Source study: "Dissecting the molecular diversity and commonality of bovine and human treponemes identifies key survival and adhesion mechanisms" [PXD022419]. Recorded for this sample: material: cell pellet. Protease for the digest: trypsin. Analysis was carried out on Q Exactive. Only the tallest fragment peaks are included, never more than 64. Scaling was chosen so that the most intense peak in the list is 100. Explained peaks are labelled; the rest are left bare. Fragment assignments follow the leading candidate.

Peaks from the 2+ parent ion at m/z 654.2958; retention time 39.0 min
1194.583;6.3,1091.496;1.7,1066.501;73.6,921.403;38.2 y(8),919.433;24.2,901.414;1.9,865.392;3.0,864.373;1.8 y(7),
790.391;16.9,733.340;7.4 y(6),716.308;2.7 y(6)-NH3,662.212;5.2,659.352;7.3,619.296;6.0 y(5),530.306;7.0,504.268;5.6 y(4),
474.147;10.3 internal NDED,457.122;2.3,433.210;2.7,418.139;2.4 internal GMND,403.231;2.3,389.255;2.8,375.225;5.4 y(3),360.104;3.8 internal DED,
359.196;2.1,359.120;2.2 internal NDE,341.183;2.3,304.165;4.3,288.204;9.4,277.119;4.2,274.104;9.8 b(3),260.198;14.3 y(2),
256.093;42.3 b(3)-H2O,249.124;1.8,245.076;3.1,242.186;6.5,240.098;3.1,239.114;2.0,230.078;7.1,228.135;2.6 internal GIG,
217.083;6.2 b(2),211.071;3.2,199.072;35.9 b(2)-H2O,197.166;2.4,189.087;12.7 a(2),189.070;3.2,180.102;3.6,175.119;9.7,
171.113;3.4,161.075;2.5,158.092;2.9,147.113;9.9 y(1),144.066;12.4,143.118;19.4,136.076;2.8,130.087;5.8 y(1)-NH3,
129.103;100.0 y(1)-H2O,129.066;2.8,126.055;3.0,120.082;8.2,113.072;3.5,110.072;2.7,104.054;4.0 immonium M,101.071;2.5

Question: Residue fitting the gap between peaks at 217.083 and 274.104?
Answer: Gap: 57.021 | Match: glycine (G) | Residue mass: 57.021

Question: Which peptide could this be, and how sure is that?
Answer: DTGIGMNDEDIK (prob. 99%)
Likely interfering peptide: IKFEMEQNLR (2+), giving 175.119: y(1), 242.186: b(2), 288.204: y(2), 389.255: b(3), 530.306: y(4), 659.352: y(5), 790.391: y(6), 919.433: y(7), 1066.501: y(8)